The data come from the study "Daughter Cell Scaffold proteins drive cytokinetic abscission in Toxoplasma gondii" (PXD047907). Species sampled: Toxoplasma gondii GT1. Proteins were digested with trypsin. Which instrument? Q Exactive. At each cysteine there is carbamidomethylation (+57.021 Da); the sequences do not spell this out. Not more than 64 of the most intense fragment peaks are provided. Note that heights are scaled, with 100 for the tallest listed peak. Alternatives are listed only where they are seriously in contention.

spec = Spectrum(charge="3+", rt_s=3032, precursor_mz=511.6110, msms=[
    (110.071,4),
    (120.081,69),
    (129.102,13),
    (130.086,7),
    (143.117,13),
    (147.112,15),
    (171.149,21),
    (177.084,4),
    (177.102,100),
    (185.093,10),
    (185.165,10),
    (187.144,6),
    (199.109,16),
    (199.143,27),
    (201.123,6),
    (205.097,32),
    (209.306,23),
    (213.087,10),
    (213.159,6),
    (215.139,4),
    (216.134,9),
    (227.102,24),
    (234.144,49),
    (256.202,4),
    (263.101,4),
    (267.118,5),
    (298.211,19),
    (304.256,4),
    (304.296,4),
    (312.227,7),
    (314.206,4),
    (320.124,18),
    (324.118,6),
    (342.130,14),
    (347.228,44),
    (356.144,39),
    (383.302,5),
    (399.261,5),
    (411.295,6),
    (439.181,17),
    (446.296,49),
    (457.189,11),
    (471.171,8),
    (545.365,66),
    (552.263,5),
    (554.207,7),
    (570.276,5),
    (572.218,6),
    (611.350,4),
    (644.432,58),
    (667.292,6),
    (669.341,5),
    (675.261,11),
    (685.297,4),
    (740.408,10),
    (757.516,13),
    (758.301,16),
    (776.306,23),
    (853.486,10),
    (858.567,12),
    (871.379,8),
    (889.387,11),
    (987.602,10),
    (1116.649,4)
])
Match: GFDPEETLVVVISK (very high)
Mods: none
Formula: C70H113N15O23
Theoretical neutral mass: 1531.8134 Da
Precursor mass error: -1.4 ppm
Backbone bonds with an ion: 12 of 13
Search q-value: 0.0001
From protein: Glucose-6-phosphate isomerase (TGGT1_283780, S7W2U8)
Location: 299-312
Species: Toxoplasma gondii
Measured neutral mass: 1531.811 Da
Residues whose order the peaks leave open: G1-F2
What each peak is: 120.08 [Imm-F], 129.10 [y1-H2O+], 130.09 [y1-NH3+], 147.11 [y1+], 171.15 [internal-VV-CO], 177.10 [a2+], 185.09 [internal-DP-CO], 185.17 [internal-LV-CO], 199.11 [internal-PE-CO], 199.14 [internal-VV], 201.12 [internal-IS], 205.10 [b2+], 213.09 [internal-DP], 213.16 [internal-LV], 215.14 [y4-NH3++], 216.13 [y2-H2O+], 227.10 [internal-PE], 234.14 [y2+], 263.10 [internal-FD], 298.21 [internal-VVV], 312.23 [internal-LVV], 314.21 [y6-NH3++], 320.12 [b3+], 324.12 [internal-DPE-H2O], 342.13 [internal-DPE], 347.23 [y3+], 356.14 [internal-PEE], 399.26 [internal-VVIS], 411.30 [internal-LVVV], 446.30 [y4+], 457.19 [internal-PEET], 471.17 [internal-DPEE], 545.37 [y5+], 570.28 [internal-PEETL], 644.43 [y6+], 669.34 [internal-PEETLV], 675.26 [b6+], 757.52 [y7+], 758.30 [b7-H2O+], 776.31 [b7+], 858.57 [y8+], 871.38 [b8-H2O+], 889.39 [b8+], 987.60 [y9+], 1116.65 [y10+]